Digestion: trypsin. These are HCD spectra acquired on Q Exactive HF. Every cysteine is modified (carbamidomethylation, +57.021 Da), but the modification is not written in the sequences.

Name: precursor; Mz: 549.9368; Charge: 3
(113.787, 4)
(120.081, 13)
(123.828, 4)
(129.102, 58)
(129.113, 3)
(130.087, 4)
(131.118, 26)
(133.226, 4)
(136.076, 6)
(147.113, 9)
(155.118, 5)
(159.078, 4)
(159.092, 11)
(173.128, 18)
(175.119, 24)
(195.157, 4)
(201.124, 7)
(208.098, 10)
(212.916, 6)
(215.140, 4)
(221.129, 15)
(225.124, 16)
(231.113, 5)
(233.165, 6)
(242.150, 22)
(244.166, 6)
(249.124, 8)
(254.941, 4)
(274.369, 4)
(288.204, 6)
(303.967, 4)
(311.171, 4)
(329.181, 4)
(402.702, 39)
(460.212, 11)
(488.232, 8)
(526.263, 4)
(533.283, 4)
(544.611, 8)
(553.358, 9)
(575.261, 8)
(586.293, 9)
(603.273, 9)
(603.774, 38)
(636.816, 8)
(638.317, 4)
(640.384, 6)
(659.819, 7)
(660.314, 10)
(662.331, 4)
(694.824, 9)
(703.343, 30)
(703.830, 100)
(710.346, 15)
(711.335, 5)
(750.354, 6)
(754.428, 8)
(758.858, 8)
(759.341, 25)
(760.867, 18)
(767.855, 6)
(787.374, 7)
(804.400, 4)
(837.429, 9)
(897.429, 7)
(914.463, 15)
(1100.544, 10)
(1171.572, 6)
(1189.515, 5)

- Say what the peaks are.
  175.119 (y1 +R) | 703.343 (y5) | 804.400 (y6 +T) | 402.702 (y6++) | 460.212 (y7++ +N(deam)) | 575.261 (y9++ +TE) | 603.774 (y10++ +G) | 660.314 (y11++ +I) | 703.830 (y12++ +S) | 767.855 (y13++ +Q) | 242.150 (b2 +LQ) | 329.181 (b3 +S) | 787.374 (y6-NH3) | 1189.515 (y10-NH3) | 694.824 (y12-H2O++) | 758.858 (y13-H2O++) | 759.341 (y13-NH3++) | 225.124 (b2-NH3) | 311.171 (b3-H2O) | 159.078 (internal-GT) | 173.128 (internal-SI-CO) | 201.124 (internal-SI) | 129.113 (imm R)

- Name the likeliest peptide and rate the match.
  LQSIGTEN(deam)TEENRR
Estimated confidence: 99%

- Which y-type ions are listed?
  y1, y5, y6, y7, y9, y10, y11, y12 and y13.

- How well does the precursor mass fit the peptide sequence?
  Error in ppm: +1.6 (calculated m/z 549.9359).

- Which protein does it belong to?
  Fructose-bisphosphate aldolase A (Aldoa, P05064), residues 44 to 57; number of other genes with the same peptide: 2.

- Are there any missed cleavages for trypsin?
  1, located after R13.